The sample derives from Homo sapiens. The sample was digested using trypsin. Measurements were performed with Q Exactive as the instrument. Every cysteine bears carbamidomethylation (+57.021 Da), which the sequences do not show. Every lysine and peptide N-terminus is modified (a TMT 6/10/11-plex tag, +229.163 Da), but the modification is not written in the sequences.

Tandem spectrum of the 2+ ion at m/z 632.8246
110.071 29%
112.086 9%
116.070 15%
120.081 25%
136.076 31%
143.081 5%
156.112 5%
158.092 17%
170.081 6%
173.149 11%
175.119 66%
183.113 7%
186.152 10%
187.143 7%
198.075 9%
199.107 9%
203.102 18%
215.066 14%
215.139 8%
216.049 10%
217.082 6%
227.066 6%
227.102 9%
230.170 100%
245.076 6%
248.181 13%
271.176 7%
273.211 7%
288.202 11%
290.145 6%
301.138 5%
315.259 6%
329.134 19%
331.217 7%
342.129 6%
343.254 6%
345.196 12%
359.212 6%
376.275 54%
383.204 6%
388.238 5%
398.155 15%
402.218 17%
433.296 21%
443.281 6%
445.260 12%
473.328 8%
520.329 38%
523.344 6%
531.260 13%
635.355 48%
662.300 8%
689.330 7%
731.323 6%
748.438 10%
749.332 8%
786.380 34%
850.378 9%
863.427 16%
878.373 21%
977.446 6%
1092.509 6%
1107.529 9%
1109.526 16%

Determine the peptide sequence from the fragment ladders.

The precursor's neutral mass is 1263.635 Da, given m/z 632.8246 and charge 2+.

y ions read from the C-terminal end; the starting point is water plus a proton (19.018):
y1 175.119: +156.101 = R
y2 288.202: +113.083 = L/I
y 863.427: +575.225 = an unresolved gap
Step from the final y ion to the whole peptide (MH+): 401.21 = a gap (could be D + G, after taking off the terminal +229.16, in either order)

b ions: N-terminus first, starting mass one proton (1.007):
b2 402.218: +401.211 = a gap (could be D + G, after taking off the terminal +229.16, in either order)
b3 531.260: +129.042 = E
b4 662.300: +131.040 = M
b5 749.332: +87.032 = S
b6 878.373: +129.041 = E
b7 977.446: +99.073 = V
Final b -> MH+ less water: 269.19 = a gap (could be L/I + R, in either order)

Partial sequence: <gap 401.211>EMSEVLR. Any L could be I.

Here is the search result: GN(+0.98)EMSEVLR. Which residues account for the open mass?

The gap of 401.211 is (+229.16)-GN(+0.98), calculated 401.211.
The whole peptide comes to 1263.633 Da, against 1263.635 measured.

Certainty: 98%
Peaks accounted for: imm. R-NH3 at 112.086, y1-NH3 at 158.092, y1 at 175.119, cleaved tag at 230.170, y2-NH3 at 271.176, y2 at 288.202, b2 at 402.218, b3 at 531.260, b4 at 662.300, b5-H2O at 731.323, b5 at 749.332, a6 at 850.378, y7 at 863.427, b6 at 878.373, b7 at 977.446